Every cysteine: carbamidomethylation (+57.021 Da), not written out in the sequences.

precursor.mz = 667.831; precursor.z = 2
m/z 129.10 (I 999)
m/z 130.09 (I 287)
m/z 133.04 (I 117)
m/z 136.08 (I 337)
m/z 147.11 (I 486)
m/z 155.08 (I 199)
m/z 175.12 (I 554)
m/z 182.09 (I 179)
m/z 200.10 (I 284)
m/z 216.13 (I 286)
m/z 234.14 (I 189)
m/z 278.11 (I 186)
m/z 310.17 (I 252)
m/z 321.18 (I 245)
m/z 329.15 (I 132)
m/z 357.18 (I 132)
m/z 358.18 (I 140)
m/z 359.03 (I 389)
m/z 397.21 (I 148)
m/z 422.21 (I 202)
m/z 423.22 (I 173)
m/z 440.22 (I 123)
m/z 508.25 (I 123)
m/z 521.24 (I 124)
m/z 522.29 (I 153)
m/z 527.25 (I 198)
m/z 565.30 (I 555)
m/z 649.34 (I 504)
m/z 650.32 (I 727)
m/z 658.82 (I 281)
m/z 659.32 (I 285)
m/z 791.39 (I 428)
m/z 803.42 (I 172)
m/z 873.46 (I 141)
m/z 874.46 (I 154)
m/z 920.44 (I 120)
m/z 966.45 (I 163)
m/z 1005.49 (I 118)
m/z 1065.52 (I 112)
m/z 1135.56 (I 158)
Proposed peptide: QASKEPEPFSSK
Estimated confidence: near certain, 99%
Not ruled out: nothing close
Modifications: none
Chemical formula: C58H91N15O21
Monoisotopic mass: 1333.6514 Da
Matched intensity: 47%
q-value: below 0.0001
Peak assignments: 129.10 y1-18; 130.09 y1-17; 147.11 y1; 182.09 b2-18; 200.10 b2; 216.13 y2-18; 234.14 y2; 321.18 y3; 527.25 b5-17; 565.30 y5; 658.82 precursor-18^2+; 659.32 precursor-17^2+; 791.39 y7; 920.44 y8; 1135.56 y10

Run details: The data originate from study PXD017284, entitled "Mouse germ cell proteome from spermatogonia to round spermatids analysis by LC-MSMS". Origin (species): Mus musculus. Sample details: material: male germ cells; time: round spermatids; fraction: fraction 1. Cleaved with trypsin. The measurements used Q Exactive HF as the mass spectrometer and HCD for fragmentation.